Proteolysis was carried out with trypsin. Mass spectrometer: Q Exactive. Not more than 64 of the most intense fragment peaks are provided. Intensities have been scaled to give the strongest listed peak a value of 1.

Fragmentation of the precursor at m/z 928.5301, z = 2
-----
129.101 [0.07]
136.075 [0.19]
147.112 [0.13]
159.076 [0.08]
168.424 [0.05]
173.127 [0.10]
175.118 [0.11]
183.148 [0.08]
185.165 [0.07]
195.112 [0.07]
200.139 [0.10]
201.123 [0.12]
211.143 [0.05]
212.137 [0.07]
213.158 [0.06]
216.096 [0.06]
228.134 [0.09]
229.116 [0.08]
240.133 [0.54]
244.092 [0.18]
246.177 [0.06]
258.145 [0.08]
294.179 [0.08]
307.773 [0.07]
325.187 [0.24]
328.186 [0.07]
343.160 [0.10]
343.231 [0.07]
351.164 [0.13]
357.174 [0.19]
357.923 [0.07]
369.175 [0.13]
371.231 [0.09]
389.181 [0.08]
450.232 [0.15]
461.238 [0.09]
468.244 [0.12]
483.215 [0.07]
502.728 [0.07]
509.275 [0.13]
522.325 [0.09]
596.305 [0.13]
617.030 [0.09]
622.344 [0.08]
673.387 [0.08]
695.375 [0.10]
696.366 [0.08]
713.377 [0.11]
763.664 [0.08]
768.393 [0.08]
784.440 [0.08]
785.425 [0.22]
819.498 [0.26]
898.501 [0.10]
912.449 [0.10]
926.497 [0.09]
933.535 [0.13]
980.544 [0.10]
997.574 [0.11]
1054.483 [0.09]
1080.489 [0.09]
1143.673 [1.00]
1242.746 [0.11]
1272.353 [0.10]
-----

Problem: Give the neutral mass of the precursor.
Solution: With 1.00728 as the proton mass, (m/z − 1.00728) × 2 = 1855.046 Da.

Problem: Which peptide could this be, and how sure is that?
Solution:
  GTVLDQVPINPSLYLVK, very high

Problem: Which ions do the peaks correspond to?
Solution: 147.11 is y1, 246.18 is y2, 522.33 is y4, 819.50 is y7, 933.54 is y8, 1143.67 is y10, 1242.75 is y11, 159.08 is b2, 258.15 is b3, 371.23 is b4, 713.38 is b7, 129.10 is y1-H2O, 240.13 is b3-H2O, 468.24 is b5-H2O, 596.31 is b6-H2O, 695.38 is b7-H2O, 696.37 is b7-NH3, 343.23 is a4, 173.13 is internal TV-CO, 183.15 is internal PI-CO, 185.17 is internal VL-CO, 200.14 is internal QV-CO, 201.12 is internal TV, 211.14 is internal PI, 213.16 is internal VL, 216.10 is internal DQ-CO, 228.13 is internal QV, 229.12 is internal LD, 244.09 is internal DQ, 325.19 is internal QVP, 328.19 is internal VLD, 343.16 is internal DQV, 357.17 is internal LDQ, 461.24 is internal PSLY, 673.39 is internal PSLYLV, 136.08 is immonium Y

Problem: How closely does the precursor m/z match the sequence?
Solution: The calculated m/z equals 928.5300; accordingly, the error equals +0.1 ppm.

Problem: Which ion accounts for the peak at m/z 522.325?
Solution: That's y4 at m/z 522.325, in other words the last 4 residues (YLVK), charge 1+.

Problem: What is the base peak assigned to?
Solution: The ion y10 accounts for m/z 1143.673: the last 10 residues (PINPSLYLVK), charge 1+.

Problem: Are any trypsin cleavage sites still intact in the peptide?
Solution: Missed sites: 0.